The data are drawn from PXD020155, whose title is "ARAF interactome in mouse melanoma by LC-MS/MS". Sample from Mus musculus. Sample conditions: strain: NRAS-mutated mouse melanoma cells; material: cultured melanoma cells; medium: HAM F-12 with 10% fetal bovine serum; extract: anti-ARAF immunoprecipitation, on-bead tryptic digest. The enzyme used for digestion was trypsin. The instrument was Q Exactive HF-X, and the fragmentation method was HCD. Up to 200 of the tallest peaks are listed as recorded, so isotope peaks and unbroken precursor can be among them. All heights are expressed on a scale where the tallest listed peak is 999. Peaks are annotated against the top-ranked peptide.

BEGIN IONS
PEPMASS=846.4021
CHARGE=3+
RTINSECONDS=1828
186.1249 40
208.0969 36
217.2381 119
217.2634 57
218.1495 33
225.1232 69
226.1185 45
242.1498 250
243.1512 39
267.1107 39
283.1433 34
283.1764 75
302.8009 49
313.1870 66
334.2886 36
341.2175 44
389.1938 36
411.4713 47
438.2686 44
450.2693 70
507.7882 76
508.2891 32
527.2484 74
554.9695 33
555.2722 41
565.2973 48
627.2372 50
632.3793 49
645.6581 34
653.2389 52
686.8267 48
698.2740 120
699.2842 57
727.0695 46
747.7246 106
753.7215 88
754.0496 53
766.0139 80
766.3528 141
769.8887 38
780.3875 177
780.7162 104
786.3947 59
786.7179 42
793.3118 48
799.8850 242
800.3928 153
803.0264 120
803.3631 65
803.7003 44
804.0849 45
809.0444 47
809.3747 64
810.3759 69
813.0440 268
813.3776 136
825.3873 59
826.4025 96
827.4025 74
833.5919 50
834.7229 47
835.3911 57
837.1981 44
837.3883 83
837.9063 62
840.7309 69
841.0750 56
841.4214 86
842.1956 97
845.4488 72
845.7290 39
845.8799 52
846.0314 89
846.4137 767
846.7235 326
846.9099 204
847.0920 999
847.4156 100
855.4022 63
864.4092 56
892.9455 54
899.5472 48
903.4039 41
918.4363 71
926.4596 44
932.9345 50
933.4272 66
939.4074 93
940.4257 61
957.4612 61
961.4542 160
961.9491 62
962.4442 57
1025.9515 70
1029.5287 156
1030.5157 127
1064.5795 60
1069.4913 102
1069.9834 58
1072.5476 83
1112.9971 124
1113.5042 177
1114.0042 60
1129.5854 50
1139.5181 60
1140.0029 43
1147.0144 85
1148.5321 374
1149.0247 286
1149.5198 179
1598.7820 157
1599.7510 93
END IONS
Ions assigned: 899.5472 y8; 450.2693 y8++; 507.7882 y9++ +D; 1129.5854 y10 +D; 565.2973 y10++; 1598.7820 y14; 799.8850 y14++; 864.4092 y15++ +E; 932.9345 y16++ +H; 961.4542 y17++ +G; 1069.4913 y19++ +SE; 1112.9971 y20++ +S; 1148.5321 y21++ +A; 766.0139 y21+++; 242.1498 b2 +LQ; 313.1870 b3 +A; 810.3759 b8; 939.4074 b9 +E; 855.4022 y15-H2O++; 1139.5181 y21-H2O++; 1140.0029 y21-NH3++; 225.1232 b2-NH3; 840.7309 p-NH3+++; 243.1512 b2 13C; 508.2891 y9++ 13C; 766.3528 y21+++ 13C; 800.3928 y14++ 13C; 961.9491 y17++ 13C; 962.4442 y17++ 13C2; 1113.5042 y20++ 13C; 1114.0042 y20++ 13C2; 1149.0247 y21++ 13C; 1149.5198 y21++ 13C2
Rank 1: LQASSEGHEPQEDDDLAQRGQVK, strong
Chemical formula: C103H165N33O42 | Precursor mass error: +2.2 ppm | Matched intensity: 33% | Backbone bonds with an ion: 10 of 22 | Protein match: Small ribosomal subunit protein mS23 (Mrps23, Q8VE22) | Taxon: Mus musculus | Neutral mass: 2536.184 Da | Residues whose order the peaks leave open: L1-Q2, S5-E6, P10-D13, L16-K23